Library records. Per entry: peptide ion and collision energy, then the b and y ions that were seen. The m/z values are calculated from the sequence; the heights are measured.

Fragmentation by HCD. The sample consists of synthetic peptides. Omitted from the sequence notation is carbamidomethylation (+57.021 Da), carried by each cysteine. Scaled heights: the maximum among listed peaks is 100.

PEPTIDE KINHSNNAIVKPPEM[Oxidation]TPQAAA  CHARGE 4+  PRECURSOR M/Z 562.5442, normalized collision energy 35
[161.09 50] (y(2))
[232.13 5] (b(6)+++)
[232.13 5] (y(3))
[242.19 3] (b(2))
[347.69 3] (b(6)++)
[356.23 1] (b(3))
[404.71 19] (b(7)++)
[407.24 2] (b(11)+++)
[440.23 100] (b(8)++)
[457.24 3] (y(5))
[493.29 6] (b(4))
[496.77 54] (b(9)++)
[514.95 4] (b(14)+++)
[546.30 19] (b(10)++)
[558.29 4] (y(6))
[563.96 15] (b(15)+++)
[580.32 3] (b(5))
[597.65 14] (b(16)+++)
[610.35 3] (b(11)++)
[630.00 11] (b(17)+++)
[631.32 4] (y(18)+++)
[658.88 3] (b(12)++)
[694.36 5] (b(6))
[696.36 5] (b(19)+++)
[771.92 6] (b(14)++)
[808.41 3] (b(7))
[845.44 11] (b(15)++)
[879.44 13] (b(8))
[895.96 42] (b(16)++)
[992.53 8] (b(9))
[1008.52 5] (b(18)++)
[1091.60 12] (b(10))
[1219.69 4] (b(11))

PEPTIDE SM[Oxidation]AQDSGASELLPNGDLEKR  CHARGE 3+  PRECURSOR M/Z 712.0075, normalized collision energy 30
[175.12 7] (y(1))
[235.07 29] (b(2))
[303.21 7] (y(2))
[306.11 11] (b(3))
[416.22 2] (y(7)++)
[434.17 5] (b(4))
[464.75 44] (y(8)++)
[521.29 7] (y(9)++)
[545.34 6] (y(4))
[549.20 4] (b(5))
[577.83 2] (y(10)++)
[685.87 3] (y(12)++)
[693.25 2] (b(7))
[717.39 6] (y(6))
[749.90 5] (y(14)++)
[764.29 5] (b(8))
[793.41 9] (y(15)++)
[831.43 6] (y(7))
[850.93 12] (y(16)++)
[914.96 6] (y(17)++)
[928.48 100] (y(8))
[950.47 29] (y(18)++)
[980.36 10] (b(10))
[1041.57 11] (y(9))
[1093.45 4] (b(11))
[1154.65 5] (y(10))
[1370.73 3] (y(12))

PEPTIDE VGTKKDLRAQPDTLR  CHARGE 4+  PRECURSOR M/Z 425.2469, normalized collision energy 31
[144.61 1] (y(2)++)
[157.10 2] (b(2))
[175.12 9] (y(1))
[195.13 1] (y(3)++)
[257.67 1] (b(5)++)
[258.14 1] (b(3))
[288.20 7] (y(2))
[301.17 9] (y(5)++)
[315.18 1] (b(6)++)
[366.55 2] (b(10)+++)
[386.24 1] (b(4))
[389.25 27] (y(3))
[398.90 1] (b(11)+++)
[437.25 3] (b(12)+++)
[438.25 1] (y(11)+++)
[449.78 1] (b(8)++)
[478.77 2] (y(8)++)
[480.95 10] (y(12)+++)
[485.30 1] (b(9)++)
[504.28 10] (y(4))
[508.62 2] (b(14)+++)
[514.63 9] (y(13)+++)
[533.64 100] (y(14)+++)
[535.31 43] (y(9)++)
[549.32 25] (b(10)++)
[592.82 15] (y(10)++)
[601.33 7] (y(5))
[629.36 2] (b(6))
[655.36 2] (b(12)++)
[656.87 23] (y(11)++)
[705.89 1] (b(13)++)
[720.92 5] (y(12)++)
[729.39 1] (y(6))
[800.43 1] (y(7))

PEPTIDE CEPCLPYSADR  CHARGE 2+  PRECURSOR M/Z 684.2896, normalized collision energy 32
[175.12 13] (y(1))
[290.08 21] (b(2))
[290.15 1] (y(2))
[354.67 3] (y(6)++)
[361.18 2] (y(3))
[387.13 3] (b(3))
[411.21 2] (y(7)++)
[448.22 4] (y(4))
[539.75 33] (y(9)++)
[547.16 2] (b(4))
[611.28 4] (y(5))
[660.25 2] (b(5))
[708.33 100] (y(6))
[821.42 28] (y(7))
[981.45 18] (y(8))
[1078.50 92] (y(9))

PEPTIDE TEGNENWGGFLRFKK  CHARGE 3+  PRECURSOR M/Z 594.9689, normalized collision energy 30
[147.11 7] (y(1))
[231.10 30] (b(2))
[275.21 2] (y(2))
[288.12 3] (b(3))
[402.16 1] (b(4))
[422.28 2] (y(3))
[448.28 1] (y(7)++)
[476.79 6] (y(8)++)
[531.20 1] (b(5))
[569.83 6] (y(9)++)
[578.38 2] (y(4))
[626.85 14] (y(10)++)
[691.37 8] (y(11)++)
[748.39 9] (y(12)++)
[776.90 100] (y(13)++)
[818.90 1] (b(14)++)
[838.53 1] (y(6))
[841.43 13] (y(14)++)
[895.55 3] (y(7))
[952.57 12] (y(8))
[1138.65 3] (y(9))
[1252.69 1] (y(10))

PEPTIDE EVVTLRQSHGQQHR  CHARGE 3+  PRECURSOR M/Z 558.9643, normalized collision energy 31
[175.12 9] (y(1))
[229.12 16] (b(2))
[312.18 2] (y(2))
[313.16 3] (y(5)++)
[328.19 1] (b(3))
[381.69 4] (y(6)++)
[425.21 1] (y(7)++)
[429.23 1] (b(4))
[440.24 3] (y(3))
[489.24 1] (y(8)++)
[525.79 2] (b(9)++)
[554.30 1] (b(10)++)
[567.29 7] (y(9)++)
[568.30 4] (y(4))
[618.33 1] (b(11)++)
[623.83 10] (y(10)++)
[625.32 18] (y(5))
[674.35 51] (y(11)++)
[682.36 2] (b(12)++)
[698.42 1] (b(6))
[723.89 100] (y(12)++)
[750.89 3] (b(13)++)
[762.38 3] (y(6))
[773.42 5] (y(13)++)
[826.48 1] (b(7))
[849.41 1] (y(7))
[913.51 2] (b(8))
[977.47 1] (y(8))
[1050.57 1] (b(9))

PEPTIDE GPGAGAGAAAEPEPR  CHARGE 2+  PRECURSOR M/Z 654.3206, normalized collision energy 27
[155.08 15] (b(2))
[175.12 6] (y(1))
[212.10 17] (b(3))
[272.17 37] (y(2))
[283.14 38] (b(4))
[340.16 17] (b(5))
[411.20 37] (b(6))
[468.22 11] (b(7))
[498.27 56] (y(4))
[539.26 18] (b(8))
[548.77 6] (y(12)++)
[610.29 21] (b(9))
[625.81 15] (y(14)++)
[627.31 22] (y(5))
[681.33 8] (b(10))
[698.35 36] (y(6))
[769.38 54] (y(7))
[810.37 20] (b(11))
[840.42 29] (y(8))
[897.44 100] (y(9))
[968.48 29] (y(10))
[1025.50 78] (y(11))
[1036.47 9] (b(13))
[1096.54 12] (y(12))
[1153.56 15] (y(13))

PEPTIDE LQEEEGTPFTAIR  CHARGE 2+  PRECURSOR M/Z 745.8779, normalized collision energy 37
[175.12 38] (y(1))
[242.15 73] (b(2))
[288.20 10] (y(2))
[352.71 4] (y(6)++)
[359.24 13] (y(3))
[371.19 17] (b(3))
[460.29 15] (y(4))
[500.24 3] (b(4))
[607.36 6] (y(5))
[629.28 1] (b(5))
[686.30 1] (b(6))
[704.41 100] (y(6))
[805.46 11] (y(7))
[862.48 66] (y(8))
[991.52 41] (y(9))
[1120.56 36] (y(10))
[1249.61 67] (y(11))
[1316.64 1] (b(12))
[1377.66 1] (y(12))

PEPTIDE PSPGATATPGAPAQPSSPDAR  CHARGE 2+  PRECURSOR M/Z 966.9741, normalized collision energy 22
[175.12 2] (y(1))
[185.09 1] (b(2))
[246.16 13] (y(2))
[339.17 1] (b(4))
[410.20 7] (b(5))
[458.24 5] (y(4))
[511.25 6] (b(6))
[545.27 2] (y(5))
[582.29 11] (b(7))
[625.81 1] (y(13)++)
[632.30 1] (y(6))
[676.33 1] (y(14)++)
[683.34 32] (b(8))
[729.35 20] (y(7))
[762.38 1] (y(16)++)
[780.39 1] (b(9))
[837.41 1] (b(10))
[857.41 2] (y(8))
[874.93 100] (y(19)++)
[908.45 13] (b(11))
[918.45 5] (y(20)++)
[928.45 1] (y(9))
[1025.50 18] (y(10))
[1096.54 1] (y(11))
[1153.56 2] (y(12))
[1204.60 7] (b(14))
[1250.61 41] (y(13))
[1351.66 8] (y(14))
[1388.68 1] (b(16))
[1422.70 4] (y(15))
[1475.71 1] (b(17))
[1523.74 3] (y(16))
[1594.78 1] (y(17))
[1687.79 2] (b(19))